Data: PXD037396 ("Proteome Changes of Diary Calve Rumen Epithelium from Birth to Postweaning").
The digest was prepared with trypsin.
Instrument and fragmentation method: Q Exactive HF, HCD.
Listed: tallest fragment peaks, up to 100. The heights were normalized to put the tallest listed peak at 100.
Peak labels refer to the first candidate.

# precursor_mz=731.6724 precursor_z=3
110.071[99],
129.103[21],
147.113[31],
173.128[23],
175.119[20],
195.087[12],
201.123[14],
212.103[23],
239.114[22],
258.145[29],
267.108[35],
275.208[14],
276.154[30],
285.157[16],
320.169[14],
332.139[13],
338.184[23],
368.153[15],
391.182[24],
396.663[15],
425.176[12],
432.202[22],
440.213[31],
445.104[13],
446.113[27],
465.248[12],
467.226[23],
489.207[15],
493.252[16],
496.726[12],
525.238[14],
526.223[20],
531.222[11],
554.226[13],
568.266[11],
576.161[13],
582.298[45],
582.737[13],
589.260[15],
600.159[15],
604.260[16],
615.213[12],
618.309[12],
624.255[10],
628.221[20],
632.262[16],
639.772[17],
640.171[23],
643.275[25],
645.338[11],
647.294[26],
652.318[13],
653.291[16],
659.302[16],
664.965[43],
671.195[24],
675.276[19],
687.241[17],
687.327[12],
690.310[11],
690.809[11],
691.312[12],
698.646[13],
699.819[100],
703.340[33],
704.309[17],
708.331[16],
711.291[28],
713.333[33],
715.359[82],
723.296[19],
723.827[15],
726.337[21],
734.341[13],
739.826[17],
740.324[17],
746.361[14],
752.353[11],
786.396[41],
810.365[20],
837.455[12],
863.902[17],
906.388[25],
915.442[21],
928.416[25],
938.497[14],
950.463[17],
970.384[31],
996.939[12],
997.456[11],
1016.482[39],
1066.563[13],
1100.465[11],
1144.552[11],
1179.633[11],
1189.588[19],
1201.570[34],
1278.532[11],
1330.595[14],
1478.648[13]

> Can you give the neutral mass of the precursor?
It comes to 2191.995 Da, via (m/z − 1.00728) × 3.

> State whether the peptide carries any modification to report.
No, there is none to report.

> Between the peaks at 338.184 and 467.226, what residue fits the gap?
Peak-to-peak difference 129.042; matches glutamate (E), residue mass 129.043.

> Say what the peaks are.
y1 147.113 | y2 276.154 | y3 391.182 | y5 618.309 | y6 715.359 | y7 786.396 | y8 915.442 | y9 1016.482 | y10 1144.552 | y11 1201.570 | y12 1330.595 | y13++ 734.341 | y16++ 863.902 | y17++ 928.416 | y18++ 996.939 | y18+++ 664.965 | y19+++ 698.646 | b2 201.123 | b3 338.184 | b4 467.226 | b5 568.266 | b7 726.337 | b8++ 432.202 | b9++ 496.726 | b10++ 525.238 | b11++ 589.260 | b13++ 704.309 | b14 1478.648 | b14++ 739.826 | y1-H2O 129.103 | y2-H2O 258.145 | b3-H2O 320.169 | b7-H2O 708.331 | a2 173.128 | internal-SAHE 425.176 | internal-PNID 440.213 | imm(H) 110.071 | b14++ isotope 740.324

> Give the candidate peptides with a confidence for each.
1. VTHETSAHEGQTEAPNIDEK	0.99
Looks chimeric with: GVQLQTHPNVDKK, 2+, precursor 732.40. Ions: y2 275.208 | b3 285.157 | y7 837.455 | y9 1066.563 | b11 1189.588